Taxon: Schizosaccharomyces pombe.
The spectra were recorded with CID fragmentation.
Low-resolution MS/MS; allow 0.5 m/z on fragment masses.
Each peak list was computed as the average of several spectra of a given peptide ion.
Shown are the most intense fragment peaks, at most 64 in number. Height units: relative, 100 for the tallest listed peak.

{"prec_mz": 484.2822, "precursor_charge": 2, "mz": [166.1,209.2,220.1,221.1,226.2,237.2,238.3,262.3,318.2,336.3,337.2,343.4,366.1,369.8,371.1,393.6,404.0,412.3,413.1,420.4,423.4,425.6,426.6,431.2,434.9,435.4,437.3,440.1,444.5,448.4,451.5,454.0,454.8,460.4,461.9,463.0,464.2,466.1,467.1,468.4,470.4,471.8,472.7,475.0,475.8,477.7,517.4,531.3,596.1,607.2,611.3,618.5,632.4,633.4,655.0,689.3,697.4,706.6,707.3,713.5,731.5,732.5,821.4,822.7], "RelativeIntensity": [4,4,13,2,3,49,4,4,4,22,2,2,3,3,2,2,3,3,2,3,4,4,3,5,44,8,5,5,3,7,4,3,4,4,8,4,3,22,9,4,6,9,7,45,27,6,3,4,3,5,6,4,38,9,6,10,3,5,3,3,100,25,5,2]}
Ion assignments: 731.5 y7; 237.2 b2; 475.0 p-H2O++; 434.9 y8++; 632.4 y6; 732.5 y7 isotope; 336.3 b3; 633.4 y6 isotope; 821.4 b8; 706.6 b7; 437.3 b4; 209.2 a2; 318.2 b3-H2O; 460.4 y4; 531.3 y5; 262.3 y2; 713.5 y7-H2O
Ranking:
- VHVTAVVDK - confident, 99%
Modifications: none; Chemical formula: C43H74N12O13; Monoisotopic mass: 966.5498 Da; Taxon: Schizosaccharomyces pombe